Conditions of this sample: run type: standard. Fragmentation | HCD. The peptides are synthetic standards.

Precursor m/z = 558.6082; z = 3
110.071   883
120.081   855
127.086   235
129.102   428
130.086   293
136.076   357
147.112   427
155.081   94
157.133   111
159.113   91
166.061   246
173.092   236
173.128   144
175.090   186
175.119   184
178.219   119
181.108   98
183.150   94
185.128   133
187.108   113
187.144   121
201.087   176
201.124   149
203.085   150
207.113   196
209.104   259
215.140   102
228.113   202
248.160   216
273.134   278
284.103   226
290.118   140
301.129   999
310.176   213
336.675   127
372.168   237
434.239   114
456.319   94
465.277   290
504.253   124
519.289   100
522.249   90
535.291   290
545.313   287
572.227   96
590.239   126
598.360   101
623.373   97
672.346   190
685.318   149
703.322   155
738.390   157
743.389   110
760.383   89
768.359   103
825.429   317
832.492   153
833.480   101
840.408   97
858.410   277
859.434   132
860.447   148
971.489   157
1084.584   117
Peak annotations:
ion	m/z
immonium H	110.07
y1-H2O+	129.10
y1-NH3+	130.09
immonium Y	136.08
y1+	147.11
internal-SL-CO	173.13
internal-AM-CO	175.09
internal-HA-CO	181.11
internal-SL	201.12
internal-AM	203.09
internal-HA	209.10
y2+	248.16
a2+	273.13
internal-AMS	290.12
b2+	301.13
y5++	336.68
b3+	372.17
y3+	434.24
y13+++	504.25
y4+	535.29
b5-H2O+	572.23
b5+	590.24
y5+	672.35
b6-H2O+	685.32
b6+	703.32
y6+	743.39
y7-H2O+	840.41
y7+	858.41
y8+	971.49
y9+	1084.58
Best match: YHAMSLLDAHTWTK (confidence 99%)
PTMs: none
Chemical formula: C76H112N20O21S
Calculated monoisotopic mass: 1672.8032 Da
Explained intensity: 55%
Bonds covered: 12 of 13
Neutral mass: 1672.803 Da
Residues the ladder does not order: M4-S5